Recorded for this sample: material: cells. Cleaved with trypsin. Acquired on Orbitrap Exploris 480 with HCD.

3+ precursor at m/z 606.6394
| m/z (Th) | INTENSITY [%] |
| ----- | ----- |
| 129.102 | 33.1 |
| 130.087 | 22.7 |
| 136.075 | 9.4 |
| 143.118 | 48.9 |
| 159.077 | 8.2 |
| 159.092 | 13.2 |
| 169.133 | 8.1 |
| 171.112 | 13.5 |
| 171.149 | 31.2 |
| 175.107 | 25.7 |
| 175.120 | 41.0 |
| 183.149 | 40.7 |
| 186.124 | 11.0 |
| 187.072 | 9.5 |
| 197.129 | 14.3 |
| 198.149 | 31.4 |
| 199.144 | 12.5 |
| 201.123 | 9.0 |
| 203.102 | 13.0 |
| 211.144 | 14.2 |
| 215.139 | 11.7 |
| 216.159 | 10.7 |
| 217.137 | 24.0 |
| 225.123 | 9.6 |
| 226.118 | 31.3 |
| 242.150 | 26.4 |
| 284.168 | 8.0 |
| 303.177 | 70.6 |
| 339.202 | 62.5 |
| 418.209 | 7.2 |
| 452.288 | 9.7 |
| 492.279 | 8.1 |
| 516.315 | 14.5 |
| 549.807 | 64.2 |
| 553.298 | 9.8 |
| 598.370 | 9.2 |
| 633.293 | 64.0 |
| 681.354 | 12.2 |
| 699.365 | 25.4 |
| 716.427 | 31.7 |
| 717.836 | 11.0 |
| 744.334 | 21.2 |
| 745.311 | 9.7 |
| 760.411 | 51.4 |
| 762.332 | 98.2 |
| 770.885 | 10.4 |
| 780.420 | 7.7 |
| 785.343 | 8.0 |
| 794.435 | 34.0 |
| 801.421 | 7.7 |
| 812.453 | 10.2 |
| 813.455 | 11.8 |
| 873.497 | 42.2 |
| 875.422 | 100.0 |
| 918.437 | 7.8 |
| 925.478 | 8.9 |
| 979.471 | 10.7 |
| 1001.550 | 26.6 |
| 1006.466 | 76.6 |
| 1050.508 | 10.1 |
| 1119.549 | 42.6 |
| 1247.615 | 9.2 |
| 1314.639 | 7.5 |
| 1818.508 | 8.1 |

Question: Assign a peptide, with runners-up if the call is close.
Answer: TTGTPIQLMIENTDQR
ID confidence: 99%

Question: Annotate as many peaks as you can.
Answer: TG internal at 159.077 | a2 at 175.107 | y1 at 175.120 | PI-28 internal at 183.149 | b2 at 203.102 | PI internal at 211.144 | IQ internal at 242.150 | y2 at 303.177 | PIQ internal at 339.202 | y3 at 418.209 | PIQL internal at 452.288 | b6-18 at 553.298 | y5 at 633.293 | b7-18 at 681.354 | b7 at 699.365 | y6-18 at 744.334 | y6-17 at 745.311 | y6 at 762.332 | y13-18^2 at 770.885 | b8-18 at 794.435 | b8 at 812.453 | y7 at 875.422 | b9-18 at 925.478 | y8 at 1006.466 | y9 at 1119.549 | y10 at 1247.615

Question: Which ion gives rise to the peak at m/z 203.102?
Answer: It is b2 at m/z 203.102: the first 2 residues (TT), charge 1+.